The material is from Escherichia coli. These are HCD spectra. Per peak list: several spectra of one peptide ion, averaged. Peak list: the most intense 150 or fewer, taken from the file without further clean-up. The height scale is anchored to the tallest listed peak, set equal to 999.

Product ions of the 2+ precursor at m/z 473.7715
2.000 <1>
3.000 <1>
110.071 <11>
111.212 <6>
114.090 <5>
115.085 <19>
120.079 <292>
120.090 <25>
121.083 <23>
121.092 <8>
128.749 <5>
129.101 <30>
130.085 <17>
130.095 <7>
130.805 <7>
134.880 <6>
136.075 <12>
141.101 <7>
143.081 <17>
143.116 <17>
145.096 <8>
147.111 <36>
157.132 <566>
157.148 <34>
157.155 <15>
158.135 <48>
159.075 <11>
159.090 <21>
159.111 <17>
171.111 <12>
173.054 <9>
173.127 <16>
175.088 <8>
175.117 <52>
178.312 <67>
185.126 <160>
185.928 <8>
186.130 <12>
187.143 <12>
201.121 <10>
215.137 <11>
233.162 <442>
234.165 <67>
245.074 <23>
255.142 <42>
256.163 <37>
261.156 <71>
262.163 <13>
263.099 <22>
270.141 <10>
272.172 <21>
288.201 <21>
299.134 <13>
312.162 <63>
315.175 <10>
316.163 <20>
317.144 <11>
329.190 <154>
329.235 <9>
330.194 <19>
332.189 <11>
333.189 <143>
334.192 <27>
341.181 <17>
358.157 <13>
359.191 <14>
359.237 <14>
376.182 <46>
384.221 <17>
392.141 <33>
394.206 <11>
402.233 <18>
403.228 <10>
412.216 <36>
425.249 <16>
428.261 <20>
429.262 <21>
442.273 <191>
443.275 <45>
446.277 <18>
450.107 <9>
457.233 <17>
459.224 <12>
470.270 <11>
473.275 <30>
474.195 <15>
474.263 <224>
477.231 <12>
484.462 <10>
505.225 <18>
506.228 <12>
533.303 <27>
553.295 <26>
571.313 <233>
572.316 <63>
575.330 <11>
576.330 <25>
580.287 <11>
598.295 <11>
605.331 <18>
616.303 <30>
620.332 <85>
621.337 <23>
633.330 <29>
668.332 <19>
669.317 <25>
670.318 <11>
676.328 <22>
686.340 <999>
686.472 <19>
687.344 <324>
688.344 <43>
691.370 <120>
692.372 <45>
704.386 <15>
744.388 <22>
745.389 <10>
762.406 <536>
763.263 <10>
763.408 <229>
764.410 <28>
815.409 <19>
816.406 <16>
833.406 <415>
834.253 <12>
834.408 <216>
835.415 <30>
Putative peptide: AIAASSLWK, 99%
Theoretical neutral mass: 945.5284 Da
Share of listed intensity explained: 30%
Protein match: Periplasmic oligopeptide-binding protein OppA (oppA, P23843)
Species: Escherichia coli
Matched peaks: 157.132 a2, 762.406 y7, 763.408 y7 isotope, 185.126 b2, 333.189 y2, 691.370 y6, 620.332 y5, 158.135 a2 isotope, 692.372 y6 isotope, 256.163 b3, 147.111 y1, 129.101 y1-H2O, 764.410 y7 2nd isotope, 533.303 y4, 334.192 y2 isotope, 621.337 y5 isotope, 159.090 imm W, 428.261 y3-H2O, 316.163 y2-NH3, 130.085 y1-NH3, 359.191 internal ASSL, 186.130 b2 isotope, 317.144 internal AASS, 315.175 y2-H2O